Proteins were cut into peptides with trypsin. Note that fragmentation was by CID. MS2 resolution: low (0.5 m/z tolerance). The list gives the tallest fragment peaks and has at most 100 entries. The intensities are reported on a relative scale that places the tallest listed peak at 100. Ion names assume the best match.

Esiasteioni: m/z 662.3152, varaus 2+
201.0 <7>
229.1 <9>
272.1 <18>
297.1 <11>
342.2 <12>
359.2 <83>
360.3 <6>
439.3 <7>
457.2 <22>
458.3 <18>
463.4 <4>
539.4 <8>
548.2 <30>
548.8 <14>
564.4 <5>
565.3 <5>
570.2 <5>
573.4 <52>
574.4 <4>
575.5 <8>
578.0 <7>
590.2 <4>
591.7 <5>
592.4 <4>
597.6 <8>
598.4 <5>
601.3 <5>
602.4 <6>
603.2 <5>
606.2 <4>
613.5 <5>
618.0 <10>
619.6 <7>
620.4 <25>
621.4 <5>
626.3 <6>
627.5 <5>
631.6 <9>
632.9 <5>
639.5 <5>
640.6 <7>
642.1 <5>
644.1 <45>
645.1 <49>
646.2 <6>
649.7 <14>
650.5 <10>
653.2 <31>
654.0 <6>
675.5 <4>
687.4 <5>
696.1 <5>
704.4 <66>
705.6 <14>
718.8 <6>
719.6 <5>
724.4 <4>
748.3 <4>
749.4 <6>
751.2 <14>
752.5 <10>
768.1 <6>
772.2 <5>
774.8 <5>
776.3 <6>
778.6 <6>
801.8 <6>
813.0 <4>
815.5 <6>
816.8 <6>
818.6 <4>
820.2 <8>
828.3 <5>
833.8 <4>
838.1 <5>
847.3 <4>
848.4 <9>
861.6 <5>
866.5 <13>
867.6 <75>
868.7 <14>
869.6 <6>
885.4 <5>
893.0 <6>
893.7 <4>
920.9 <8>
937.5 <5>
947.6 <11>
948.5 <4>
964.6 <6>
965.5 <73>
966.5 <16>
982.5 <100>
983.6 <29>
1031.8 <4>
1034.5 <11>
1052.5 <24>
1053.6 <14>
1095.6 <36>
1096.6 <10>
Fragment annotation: 272.1 y2, 359.2 y3, 573.4 y5, 704.4 y6, 867.6 y7, 982.5 y8, 1095.6 y9, 548.2 y9^2+, 229.1 b2, 342.2 b3, 457.2 b4, 620.4 b5, 751.2 b6, 866.5 b7, 965.5 b8, 1052.5 b9, 687.4 y6-NH3, 439.3 b4-H2O, 602.4 b5-H2O, 848.4 b7-H2O, 947.6 b8-H2O, 1034.5 b9-H2O, 653.2 prec-H2O^2+, 360.3 y3 13C, 574.4 y5 13C, 621.4 b5 13C, 705.6 y6 13C, 868.7 y7 13C, 966.5 b8 13C, 983.6 y8 13C, 1053.6 b9 13C, 1096.6 y9 13C
Call: N[Deamidated]LIDYMDVSPR
How sure: 98%
Elemental formula: C57H90N14O20S; Monoisotopic mass: 1322.6177 Da; Matched intensity: 63%; Source protein: DNA-directed RNA polymerase subunit beta (rpoB, A0A1M5ZRY5); Organism: Butyrivibrio fibrisolvens